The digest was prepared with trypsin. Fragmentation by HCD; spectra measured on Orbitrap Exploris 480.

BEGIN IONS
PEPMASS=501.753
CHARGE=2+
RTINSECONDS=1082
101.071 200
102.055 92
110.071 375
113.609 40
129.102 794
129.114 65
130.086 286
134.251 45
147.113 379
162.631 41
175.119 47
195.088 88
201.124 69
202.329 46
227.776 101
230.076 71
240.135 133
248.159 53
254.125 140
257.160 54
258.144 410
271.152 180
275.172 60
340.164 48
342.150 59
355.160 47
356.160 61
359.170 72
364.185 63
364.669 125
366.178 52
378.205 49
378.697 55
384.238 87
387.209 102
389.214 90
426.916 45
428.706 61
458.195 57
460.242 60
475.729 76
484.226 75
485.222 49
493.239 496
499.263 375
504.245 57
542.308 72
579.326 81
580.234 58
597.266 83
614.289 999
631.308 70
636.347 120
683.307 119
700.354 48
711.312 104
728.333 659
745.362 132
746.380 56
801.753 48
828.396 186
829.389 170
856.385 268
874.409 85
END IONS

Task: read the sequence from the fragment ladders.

The neutral mass calculated from the precursor m/z 501.753 and charge 2+ is 1001.491 Da.

We read the y series from the C-terminus, starting from water plus a proton (19.018):
y1 147.113: +128.095 = K
y2 275.172: +128.059 = Q
y3 389.214: +114.042 = N
y4 504.245: +115.031 = D
From the last y ion up to MH+: 498.25 = an unread stretch

From a start of one proton (1.007), the b ions read from the N-terminal end:
b2 271.152: +270.145 = a gap consistent with N + R
b3 384.238: +113.086 = L/I
b4 499.263: +115.025 = a gap consistent with D
b5 614.289: +115.026 = D
b6 728.333: +114.044 = N
b7 856.385: +128.052 = Q
Whole peptide (MH+, less water) minus the last b ion: 128.10 = K

That gives {270.145}L{115.025}DNQK; these steps do not settle the rest. Each L may be isoleucine.

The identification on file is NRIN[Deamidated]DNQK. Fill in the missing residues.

Gap 270.145 -> NR (270.144)
Gap 115.025 -> N[Deamidated] (115.027)
Total: 1001.489 Da calculated, 1001.491 Da from the precursor.

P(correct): 0.99
Annotation:
101.071  immonium Q
129.102  y1-H2O
129.114  immonium R
130.086  y1-NH3
147.113  y1
230.076  DN internal
254.125  b2-NH3
257.160  y2-H2O
258.144  y2-NH3
271.152  b2
275.172  y2
356.160  b6-NH3²⁺
364.669  b6²⁺
384.238  b3
389.214  y3
428.706  b7²⁺
493.239  precursor-NH3²⁺
499.263  b4
504.245  y4
597.266  b5-NH3
614.289  b5
711.312  b6-NH3
728.333  b6
828.396  a7
856.385  b7